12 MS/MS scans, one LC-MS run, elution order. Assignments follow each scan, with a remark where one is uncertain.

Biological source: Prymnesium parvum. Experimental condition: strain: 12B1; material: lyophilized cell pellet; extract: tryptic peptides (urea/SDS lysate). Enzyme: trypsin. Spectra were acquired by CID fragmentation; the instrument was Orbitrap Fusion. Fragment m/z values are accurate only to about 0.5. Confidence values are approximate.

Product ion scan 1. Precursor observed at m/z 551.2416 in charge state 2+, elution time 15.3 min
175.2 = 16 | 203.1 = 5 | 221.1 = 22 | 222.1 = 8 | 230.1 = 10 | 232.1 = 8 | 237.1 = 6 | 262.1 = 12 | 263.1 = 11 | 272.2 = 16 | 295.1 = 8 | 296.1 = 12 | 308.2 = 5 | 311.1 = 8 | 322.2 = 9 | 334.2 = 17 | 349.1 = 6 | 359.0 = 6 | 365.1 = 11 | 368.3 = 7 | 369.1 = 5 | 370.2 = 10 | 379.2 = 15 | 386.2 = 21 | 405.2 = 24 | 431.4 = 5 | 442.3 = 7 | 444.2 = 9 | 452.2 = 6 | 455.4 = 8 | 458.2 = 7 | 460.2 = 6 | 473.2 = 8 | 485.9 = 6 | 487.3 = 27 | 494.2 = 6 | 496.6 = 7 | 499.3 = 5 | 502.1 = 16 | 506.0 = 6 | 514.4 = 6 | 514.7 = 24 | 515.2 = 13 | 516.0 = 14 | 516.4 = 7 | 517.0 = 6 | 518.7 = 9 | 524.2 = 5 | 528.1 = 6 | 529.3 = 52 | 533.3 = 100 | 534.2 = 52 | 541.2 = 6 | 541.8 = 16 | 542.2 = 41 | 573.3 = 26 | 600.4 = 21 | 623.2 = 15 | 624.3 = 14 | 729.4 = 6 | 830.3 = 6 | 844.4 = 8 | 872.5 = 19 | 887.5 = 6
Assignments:
y1 +R	175.2
y2 +G	232.1
y5 +PAE	529.3
y6 +A	600.4
y7 +E	729.4
y8 +D	844.4
y10++ +AD	516.0
b5	502.1
b6 +A	573.3
a3	230.1
precursor-H2O++	542.2
Rank 1: AADDEAPAEGR
Confidence in the match: 0.90
Could also be: none found

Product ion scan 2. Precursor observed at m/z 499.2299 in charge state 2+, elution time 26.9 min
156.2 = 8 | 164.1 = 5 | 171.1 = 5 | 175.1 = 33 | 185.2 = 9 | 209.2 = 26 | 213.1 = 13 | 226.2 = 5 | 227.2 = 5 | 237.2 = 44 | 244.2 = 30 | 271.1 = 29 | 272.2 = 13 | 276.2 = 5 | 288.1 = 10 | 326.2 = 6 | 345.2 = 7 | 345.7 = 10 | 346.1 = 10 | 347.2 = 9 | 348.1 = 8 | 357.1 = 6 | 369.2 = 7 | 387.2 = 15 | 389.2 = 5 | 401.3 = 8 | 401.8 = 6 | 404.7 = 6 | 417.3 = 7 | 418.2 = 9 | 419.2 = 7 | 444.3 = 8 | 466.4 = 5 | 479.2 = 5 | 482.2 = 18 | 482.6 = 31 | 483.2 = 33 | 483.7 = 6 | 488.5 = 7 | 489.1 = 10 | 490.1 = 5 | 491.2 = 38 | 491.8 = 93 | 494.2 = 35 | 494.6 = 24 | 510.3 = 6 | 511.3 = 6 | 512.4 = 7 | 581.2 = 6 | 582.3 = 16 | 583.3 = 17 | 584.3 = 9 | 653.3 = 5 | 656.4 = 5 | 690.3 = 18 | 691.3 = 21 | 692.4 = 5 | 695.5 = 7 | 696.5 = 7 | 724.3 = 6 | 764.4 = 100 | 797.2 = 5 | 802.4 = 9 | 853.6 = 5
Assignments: no assignments
Rank 1: unassigned

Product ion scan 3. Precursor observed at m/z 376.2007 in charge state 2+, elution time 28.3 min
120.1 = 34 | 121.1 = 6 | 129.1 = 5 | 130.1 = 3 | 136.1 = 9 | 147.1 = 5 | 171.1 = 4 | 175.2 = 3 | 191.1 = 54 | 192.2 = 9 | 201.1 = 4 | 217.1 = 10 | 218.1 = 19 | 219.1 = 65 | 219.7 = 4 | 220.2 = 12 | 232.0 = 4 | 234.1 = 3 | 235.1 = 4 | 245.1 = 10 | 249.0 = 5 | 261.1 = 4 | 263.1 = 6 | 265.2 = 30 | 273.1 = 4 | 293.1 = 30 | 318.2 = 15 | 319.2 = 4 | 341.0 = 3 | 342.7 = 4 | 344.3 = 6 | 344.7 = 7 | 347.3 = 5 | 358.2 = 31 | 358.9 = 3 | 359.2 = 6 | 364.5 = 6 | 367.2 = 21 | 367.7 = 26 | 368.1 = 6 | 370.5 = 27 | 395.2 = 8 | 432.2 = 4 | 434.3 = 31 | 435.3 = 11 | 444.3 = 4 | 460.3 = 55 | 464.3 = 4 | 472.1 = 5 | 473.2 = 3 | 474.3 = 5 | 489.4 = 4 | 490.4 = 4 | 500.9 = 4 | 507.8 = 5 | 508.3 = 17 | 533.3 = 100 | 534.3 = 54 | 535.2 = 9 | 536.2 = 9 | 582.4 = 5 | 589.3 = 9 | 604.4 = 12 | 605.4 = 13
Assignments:
y1 +K	147.1
y4 +TAD	434.3
y5 +V	533.3
y6 +A	604.4
b2 +FA	219.1
b3 +V	318.2
b6 +TAD	605.4
y2-NH3	245.1
b2-H2O	201.1
a2	191.1
precursor-H2O++	367.2
y4 M+1	435.3
Rank 1: FAVTADK
Confidence in the match: 0.65
Could also be: none found

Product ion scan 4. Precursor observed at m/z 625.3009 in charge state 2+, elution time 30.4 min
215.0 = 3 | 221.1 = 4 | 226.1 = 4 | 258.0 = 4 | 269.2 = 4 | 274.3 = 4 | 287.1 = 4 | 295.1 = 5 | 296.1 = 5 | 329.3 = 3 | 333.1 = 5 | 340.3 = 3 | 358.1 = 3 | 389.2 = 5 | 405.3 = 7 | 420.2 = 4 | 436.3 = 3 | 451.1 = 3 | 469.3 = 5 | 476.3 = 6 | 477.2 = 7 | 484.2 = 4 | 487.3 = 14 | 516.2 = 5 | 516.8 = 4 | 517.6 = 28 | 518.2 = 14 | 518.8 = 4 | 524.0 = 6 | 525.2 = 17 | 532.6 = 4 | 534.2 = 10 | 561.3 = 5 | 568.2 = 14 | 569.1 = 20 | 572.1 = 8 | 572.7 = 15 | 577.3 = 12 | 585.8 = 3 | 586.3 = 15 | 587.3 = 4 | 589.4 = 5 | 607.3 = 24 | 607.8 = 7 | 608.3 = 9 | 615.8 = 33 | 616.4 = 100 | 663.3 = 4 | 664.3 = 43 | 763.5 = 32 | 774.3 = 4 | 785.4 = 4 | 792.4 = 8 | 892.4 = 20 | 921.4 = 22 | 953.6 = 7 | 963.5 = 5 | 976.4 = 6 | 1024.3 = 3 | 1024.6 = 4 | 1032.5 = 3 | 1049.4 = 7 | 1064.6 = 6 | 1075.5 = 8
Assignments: no assignments
Rank 1: unknown

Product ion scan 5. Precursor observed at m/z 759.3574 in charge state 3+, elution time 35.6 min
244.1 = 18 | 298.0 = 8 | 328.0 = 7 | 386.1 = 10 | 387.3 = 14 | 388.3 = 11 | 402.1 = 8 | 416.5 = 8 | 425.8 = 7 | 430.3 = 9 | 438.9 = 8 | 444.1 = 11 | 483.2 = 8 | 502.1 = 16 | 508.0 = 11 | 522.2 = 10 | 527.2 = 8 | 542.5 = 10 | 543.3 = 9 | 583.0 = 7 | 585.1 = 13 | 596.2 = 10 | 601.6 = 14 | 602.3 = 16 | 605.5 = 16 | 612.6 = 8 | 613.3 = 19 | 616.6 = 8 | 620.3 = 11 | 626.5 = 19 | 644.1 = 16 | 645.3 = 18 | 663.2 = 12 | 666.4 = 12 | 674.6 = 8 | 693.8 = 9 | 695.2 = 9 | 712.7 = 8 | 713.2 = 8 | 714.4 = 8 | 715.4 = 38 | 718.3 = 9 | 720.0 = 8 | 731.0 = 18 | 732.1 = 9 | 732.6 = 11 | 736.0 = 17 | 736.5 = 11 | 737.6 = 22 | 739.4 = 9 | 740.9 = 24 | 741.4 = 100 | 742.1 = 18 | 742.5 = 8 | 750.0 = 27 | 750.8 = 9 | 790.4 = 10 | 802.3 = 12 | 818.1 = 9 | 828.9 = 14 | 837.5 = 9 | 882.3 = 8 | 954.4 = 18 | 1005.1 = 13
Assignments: no assignments
Rank 1: unassigned

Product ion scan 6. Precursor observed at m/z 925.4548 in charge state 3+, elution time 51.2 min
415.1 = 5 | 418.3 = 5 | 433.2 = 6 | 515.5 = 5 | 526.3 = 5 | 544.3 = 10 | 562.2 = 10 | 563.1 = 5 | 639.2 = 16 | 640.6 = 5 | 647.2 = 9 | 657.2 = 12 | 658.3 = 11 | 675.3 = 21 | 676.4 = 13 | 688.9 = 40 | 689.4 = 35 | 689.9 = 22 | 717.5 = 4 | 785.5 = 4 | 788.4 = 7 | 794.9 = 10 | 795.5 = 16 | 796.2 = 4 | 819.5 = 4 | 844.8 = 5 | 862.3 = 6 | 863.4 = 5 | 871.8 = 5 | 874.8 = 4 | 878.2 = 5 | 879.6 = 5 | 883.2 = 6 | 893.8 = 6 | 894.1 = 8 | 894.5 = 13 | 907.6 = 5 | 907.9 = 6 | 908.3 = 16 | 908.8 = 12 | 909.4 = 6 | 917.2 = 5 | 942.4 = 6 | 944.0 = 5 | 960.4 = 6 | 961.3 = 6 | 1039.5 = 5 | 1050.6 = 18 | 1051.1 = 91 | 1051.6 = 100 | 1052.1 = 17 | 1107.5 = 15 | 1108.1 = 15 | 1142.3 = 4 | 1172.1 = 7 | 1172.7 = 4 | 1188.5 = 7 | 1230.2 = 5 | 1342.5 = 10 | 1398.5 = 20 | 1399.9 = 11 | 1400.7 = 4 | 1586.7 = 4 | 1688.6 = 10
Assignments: no assignments
Rank 1: none found

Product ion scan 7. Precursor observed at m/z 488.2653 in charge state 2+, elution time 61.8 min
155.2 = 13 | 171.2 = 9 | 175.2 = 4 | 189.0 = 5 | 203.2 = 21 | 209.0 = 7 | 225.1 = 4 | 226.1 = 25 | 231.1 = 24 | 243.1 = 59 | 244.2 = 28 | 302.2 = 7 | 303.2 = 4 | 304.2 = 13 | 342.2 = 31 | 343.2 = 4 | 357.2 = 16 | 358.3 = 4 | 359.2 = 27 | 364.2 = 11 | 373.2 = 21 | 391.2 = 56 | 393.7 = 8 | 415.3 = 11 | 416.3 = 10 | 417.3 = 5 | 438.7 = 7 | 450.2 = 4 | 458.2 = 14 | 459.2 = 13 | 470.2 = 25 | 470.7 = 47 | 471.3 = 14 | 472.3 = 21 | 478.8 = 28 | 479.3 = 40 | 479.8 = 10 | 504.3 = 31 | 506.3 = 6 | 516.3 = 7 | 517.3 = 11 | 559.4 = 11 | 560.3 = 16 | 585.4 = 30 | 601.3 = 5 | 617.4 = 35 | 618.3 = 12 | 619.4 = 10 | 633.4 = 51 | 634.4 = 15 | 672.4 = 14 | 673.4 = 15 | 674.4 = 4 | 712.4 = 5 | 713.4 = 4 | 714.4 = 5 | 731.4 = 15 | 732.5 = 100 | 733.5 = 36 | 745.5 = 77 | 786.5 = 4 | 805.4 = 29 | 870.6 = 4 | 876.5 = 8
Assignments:
y1 +R	175.2
y2 +E	304.2
y3 +S	391.2
y4 +L	504.3
y5 +L	617.4
y6 +Q	745.5
y7 +M	876.5
y7++	438.7
b2 +VM	231.1
b3 +Q	359.2
b4 +L	472.3
b5 +L	585.4
b6 +S	672.4
b3-NH3	342.2
a2	203.2
y3-H2O or y6++	373.2
precursor-H2O++	479.3
y5 M+1	618.3
Rank 1: VMQLLSER
Confidence in the match: 0.95
Could also be: none found

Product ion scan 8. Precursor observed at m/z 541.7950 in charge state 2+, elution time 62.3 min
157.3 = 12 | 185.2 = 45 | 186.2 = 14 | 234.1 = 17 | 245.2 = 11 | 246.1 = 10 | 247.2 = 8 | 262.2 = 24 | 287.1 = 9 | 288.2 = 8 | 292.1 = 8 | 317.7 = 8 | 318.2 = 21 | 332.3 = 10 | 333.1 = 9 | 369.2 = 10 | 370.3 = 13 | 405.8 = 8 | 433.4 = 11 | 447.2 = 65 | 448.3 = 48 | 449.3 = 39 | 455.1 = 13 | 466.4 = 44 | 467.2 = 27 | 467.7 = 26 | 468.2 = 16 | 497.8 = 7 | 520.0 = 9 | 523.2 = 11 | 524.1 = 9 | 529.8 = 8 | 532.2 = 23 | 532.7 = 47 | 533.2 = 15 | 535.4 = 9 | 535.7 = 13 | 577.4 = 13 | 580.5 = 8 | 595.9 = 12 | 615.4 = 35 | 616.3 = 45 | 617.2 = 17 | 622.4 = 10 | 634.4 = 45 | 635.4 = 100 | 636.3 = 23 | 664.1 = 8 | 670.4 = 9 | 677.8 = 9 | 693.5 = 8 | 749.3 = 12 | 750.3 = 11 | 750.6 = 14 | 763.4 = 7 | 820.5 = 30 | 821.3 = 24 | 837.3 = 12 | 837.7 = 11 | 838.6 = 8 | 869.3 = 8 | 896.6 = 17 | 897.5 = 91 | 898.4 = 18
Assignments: no assignments
Rank 1: unknown

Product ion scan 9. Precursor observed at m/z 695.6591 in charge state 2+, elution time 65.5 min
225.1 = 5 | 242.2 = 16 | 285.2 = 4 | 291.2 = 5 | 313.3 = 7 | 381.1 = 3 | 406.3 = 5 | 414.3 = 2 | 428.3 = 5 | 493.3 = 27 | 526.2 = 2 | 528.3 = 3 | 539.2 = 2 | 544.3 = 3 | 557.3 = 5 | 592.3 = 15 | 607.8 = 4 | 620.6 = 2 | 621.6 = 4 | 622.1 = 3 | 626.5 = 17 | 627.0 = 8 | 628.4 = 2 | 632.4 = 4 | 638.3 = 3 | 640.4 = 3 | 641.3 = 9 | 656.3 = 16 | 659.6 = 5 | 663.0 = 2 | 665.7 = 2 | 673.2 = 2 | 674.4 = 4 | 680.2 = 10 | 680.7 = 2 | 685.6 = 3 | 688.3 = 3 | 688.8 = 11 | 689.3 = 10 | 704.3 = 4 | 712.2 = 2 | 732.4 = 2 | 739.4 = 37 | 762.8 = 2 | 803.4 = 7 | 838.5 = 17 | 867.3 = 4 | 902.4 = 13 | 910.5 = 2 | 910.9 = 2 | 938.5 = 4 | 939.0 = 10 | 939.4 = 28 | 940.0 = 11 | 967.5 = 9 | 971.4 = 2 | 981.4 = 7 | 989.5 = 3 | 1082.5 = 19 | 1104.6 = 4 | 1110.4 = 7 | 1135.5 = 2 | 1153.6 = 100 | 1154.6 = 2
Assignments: no assignments
Rank 1: no reliable match

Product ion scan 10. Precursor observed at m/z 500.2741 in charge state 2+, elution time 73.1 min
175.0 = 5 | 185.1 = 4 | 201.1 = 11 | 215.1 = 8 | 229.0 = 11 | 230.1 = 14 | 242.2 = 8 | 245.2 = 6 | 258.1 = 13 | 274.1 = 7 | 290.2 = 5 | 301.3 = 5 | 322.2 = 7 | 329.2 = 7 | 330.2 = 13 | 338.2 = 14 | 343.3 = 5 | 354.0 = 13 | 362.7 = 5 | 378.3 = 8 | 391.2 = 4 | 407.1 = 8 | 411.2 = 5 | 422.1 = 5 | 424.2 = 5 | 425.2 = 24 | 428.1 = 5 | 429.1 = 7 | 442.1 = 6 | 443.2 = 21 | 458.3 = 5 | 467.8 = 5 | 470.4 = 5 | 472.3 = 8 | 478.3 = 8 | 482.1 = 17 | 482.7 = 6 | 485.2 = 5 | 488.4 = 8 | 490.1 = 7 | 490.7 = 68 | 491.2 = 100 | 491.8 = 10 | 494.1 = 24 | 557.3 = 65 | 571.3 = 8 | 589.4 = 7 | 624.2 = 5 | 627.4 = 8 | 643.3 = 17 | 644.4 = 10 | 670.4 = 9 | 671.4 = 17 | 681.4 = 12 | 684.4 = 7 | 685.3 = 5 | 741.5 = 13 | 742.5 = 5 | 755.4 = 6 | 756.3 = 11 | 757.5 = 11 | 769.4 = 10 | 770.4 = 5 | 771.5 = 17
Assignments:
y1 +R	175.0
y2 +V	274.1
y5 +PAD	557.3
y6 +L	670.4
y7 +T	771.5
b2 +DL	229.0
b3 +T	330.2
b4 +L	443.2
b4-H2O	425.2
a2	201.1
precursor-H2O++	491.2
Rank 1: DLTLPADVR
Confidence in the match: 0.70
Could also be: none found

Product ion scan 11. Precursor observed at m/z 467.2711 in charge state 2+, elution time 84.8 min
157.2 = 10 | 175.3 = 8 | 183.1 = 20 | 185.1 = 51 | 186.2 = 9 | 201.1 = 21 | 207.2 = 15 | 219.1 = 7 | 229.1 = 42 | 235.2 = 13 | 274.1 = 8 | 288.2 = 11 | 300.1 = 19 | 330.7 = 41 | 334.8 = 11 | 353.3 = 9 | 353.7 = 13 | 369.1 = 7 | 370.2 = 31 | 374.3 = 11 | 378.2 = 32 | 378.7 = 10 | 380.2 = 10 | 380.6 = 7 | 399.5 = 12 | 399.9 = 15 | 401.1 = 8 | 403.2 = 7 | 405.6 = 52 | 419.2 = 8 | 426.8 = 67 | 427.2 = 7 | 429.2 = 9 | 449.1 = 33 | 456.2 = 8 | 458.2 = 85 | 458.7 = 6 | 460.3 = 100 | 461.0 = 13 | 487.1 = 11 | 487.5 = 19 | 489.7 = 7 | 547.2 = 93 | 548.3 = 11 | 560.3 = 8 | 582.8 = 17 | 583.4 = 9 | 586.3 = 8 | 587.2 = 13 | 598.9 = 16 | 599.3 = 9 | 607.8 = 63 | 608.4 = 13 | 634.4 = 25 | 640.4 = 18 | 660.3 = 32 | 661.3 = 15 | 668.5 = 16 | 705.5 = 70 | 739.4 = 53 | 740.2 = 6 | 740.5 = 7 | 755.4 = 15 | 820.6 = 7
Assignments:
y3 +NLK	374.3
y4 +L	487.5
y5 +F	634.4
y6 +A	705.5
y6++	353.3
y7 +D	820.6
b2 +LD	229.1
b3 +A	300.1
b5 +FL	560.3
b4-H2O	429.2
a2	201.1
precursor-H2O++	458.2
Rank 1: LDAFLNLK
Confidence in the match: 0.75
Could also be: none found

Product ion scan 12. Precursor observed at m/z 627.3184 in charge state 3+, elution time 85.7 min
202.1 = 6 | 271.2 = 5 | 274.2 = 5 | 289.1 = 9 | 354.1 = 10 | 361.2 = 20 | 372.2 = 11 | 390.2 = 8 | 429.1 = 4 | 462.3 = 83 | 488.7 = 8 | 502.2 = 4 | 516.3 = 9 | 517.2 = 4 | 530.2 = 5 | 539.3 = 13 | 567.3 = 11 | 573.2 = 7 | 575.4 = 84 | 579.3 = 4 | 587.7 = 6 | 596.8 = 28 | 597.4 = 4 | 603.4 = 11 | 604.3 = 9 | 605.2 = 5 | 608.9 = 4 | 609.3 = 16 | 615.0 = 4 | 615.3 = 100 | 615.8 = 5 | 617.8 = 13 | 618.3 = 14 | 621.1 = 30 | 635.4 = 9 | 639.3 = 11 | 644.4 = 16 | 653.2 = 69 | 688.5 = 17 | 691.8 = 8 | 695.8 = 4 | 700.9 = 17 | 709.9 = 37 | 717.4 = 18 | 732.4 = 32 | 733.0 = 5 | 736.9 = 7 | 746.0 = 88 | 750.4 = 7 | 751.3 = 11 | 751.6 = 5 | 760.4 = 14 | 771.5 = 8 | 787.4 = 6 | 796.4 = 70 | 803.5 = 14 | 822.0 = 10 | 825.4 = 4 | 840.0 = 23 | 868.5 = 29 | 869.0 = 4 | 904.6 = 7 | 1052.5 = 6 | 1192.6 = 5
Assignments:
y9++	488.7
y11 +DT	1192.6
y11++	596.8
b6	688.5
b7 +D	803.5
b8 +T	904.6
y2-NH3	271.2
y5-NH3	615.3
b12-H2O++	615.8
y10++ or b5-H2O	539.3
Rank 1: ARVVMMDTGSVTWASLR
Confidence in the match: 0.25
Could also be: none found